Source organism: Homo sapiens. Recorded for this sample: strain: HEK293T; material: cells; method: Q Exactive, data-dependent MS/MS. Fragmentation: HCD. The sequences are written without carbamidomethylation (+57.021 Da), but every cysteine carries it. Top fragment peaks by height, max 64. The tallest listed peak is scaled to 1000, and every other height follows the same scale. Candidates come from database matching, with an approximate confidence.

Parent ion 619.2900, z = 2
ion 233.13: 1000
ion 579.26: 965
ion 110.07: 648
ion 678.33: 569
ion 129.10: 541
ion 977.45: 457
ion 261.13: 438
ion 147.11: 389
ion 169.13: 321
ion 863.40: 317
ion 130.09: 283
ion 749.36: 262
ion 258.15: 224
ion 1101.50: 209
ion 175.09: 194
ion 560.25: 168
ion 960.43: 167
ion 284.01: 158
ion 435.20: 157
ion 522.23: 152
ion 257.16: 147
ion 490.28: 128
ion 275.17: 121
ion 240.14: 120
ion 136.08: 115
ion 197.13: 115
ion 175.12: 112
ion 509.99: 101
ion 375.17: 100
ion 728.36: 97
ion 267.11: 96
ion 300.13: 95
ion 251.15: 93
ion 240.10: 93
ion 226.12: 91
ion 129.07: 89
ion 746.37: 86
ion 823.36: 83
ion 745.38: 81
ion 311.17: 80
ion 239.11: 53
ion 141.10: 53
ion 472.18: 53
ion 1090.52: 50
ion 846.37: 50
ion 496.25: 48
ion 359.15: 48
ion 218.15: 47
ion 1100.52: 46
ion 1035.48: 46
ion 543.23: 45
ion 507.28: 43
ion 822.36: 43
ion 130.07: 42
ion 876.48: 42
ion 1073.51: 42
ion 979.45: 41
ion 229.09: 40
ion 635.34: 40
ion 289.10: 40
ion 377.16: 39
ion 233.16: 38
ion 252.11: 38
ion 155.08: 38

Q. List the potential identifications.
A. M[+15.9949]LNNAVGSCQK (very high)

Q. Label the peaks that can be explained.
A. y1-H2O (129.10), y1-NH3 (130.09), y1 (147.11), b2-CH4SO (197.13), int NN (229.09), a2 (233.13), y2-H2O (257.16), y2-NH3 (258.15), b2 (261.13), y2 (275.17), int CQ (289.10), int NNA (300.13), b3-CH4SO (311.17), b3 (375.17), y3 (435.20), b4-NH3 (472.18), b5-CH4SO (496.25), y4 (522.23), b5-NH3 (543.23), b5 (560.25), y5 (579.26), y6 (678.33), y7 (749.36), y8-NH3 (846.37), y8 (863.40), y9-NH3 (960.43), y9 (977.45), y10-NH3 (1073.51)

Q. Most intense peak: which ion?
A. The ion a2 gives the peak at m/z 233.13; it corresponds to the first 2 residues (ML), charge 1+, minus CO.

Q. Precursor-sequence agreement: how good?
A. Referenced to the computed m/z of 619.2868, the error is +5.1 ppm.

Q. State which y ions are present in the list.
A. y1, y2, y3, y4, y5, y6, y7, y8 and y9.